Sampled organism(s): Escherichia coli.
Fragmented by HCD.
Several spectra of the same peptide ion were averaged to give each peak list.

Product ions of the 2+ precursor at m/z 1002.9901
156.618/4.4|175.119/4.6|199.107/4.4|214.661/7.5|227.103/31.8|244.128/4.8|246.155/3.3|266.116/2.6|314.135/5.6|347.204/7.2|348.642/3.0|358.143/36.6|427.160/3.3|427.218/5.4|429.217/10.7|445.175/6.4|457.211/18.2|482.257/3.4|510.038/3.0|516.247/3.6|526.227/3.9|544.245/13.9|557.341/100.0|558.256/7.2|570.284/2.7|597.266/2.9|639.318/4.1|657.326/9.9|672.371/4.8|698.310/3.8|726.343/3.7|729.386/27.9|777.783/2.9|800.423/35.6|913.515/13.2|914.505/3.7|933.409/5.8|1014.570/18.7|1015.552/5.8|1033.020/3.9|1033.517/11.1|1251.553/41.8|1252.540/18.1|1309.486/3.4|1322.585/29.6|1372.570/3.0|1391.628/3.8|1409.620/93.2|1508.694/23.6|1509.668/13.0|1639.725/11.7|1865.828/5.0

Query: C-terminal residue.
R, that is, arginine.

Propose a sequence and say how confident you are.
LSPEM(ox)VSAC(cam)TLAGDPITAR (near certain)

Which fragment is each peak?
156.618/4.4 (n/a)|175.119/4.6 (y1+)|199.107/4.4 (n/a)|214.661/7.5 (n/a)|227.103/31.8 (n/a)|244.128/4.8 (n/a)|246.155/3.3 (y2+)|266.116/2.6 (n/a)|314.135/5.6 (SPE internal)|347.204/7.2 (y3+)|348.642/3.0 (n/a)|358.143/36.6 (n/a)|427.160/3.3 (n/a)|427.218/5.4 (b4+)|429.217/10.7 (n/a)|445.175/6.4 (n/a)|457.211/18.2 (n/a)|482.257/3.4 (n/a)|510.038/3.0 (n/a)|516.247/3.6 (n/a)|526.227/3.9 (n/a)|544.245/13.9 (n/a)|557.341/100.0 (y5+)|558.256/7.2 (n/a)|570.284/2.7 (n/a)|597.266/2.9 (n/a)|639.318/4.1 (n/a)|657.326/9.9 (n/a)|672.371/4.8 (y6+)|698.310/3.8 (n/a)|726.343/3.7 (n/a)|729.386/27.9 (y7+)|777.783/2.9 (n/a)|800.423/35.6 (y8+)|913.515/13.2 (y9+)|914.505/3.7 (y9+ isotope)|933.409/5.8 (n/a)|1014.570/18.7 (y10+)|1015.552/5.8 (n/a)|1033.020/3.9 (n/a)|1033.517/11.1 (n/a)|1251.553/41.8 (n/a)|1252.540/18.1 (n/a)|1309.486/3.4 (n/a)|1322.585/29.6 (n/a)|1372.570/3.0 (n/a)|1391.628/3.8 (n/a)|1409.620/93.2 (n/a)|1508.694/23.6 (n/a)|1509.668/13.0 (n/a)|1639.725/11.7 (n/a)|1865.828/5.0 (n/a)

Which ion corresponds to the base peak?
The ion at m/z 557.341 is y5+, corresponding to the last 5 residues (PITAR), charge 1+.